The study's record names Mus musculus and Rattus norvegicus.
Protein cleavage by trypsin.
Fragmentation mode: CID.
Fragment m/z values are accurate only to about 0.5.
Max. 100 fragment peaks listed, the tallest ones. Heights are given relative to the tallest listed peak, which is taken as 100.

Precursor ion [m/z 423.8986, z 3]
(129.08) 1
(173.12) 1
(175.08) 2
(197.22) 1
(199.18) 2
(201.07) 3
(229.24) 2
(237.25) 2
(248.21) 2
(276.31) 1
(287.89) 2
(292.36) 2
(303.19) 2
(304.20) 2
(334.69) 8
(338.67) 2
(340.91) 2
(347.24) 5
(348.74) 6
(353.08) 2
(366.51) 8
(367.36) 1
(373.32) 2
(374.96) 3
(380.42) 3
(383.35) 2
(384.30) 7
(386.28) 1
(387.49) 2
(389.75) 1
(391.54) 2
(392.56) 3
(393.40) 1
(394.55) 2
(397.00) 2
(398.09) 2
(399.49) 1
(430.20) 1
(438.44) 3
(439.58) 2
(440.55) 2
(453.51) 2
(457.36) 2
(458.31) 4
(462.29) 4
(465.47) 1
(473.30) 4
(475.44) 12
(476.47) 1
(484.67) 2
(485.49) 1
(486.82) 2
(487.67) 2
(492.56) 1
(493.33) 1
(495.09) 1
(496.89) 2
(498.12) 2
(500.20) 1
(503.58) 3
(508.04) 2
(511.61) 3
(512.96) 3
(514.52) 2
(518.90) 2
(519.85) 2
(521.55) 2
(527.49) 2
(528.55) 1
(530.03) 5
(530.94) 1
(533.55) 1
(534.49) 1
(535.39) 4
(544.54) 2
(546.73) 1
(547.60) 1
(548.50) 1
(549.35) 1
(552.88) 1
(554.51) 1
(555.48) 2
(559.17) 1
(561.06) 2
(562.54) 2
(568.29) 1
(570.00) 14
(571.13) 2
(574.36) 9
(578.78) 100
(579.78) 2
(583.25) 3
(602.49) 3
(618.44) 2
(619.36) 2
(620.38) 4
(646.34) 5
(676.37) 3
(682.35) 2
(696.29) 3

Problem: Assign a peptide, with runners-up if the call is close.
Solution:
* NPQGAVEVKAEK (98%)

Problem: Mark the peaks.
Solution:
mz,ion
347.24,y(3)
462.29,b(9)^2
475.44,y(4)
476.47,y(4) iso1
530.03,y(10)^2
574.36,y(5)
578.78,y(11)^2
696.29,b(7)

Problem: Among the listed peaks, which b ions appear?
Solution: b7 and b9.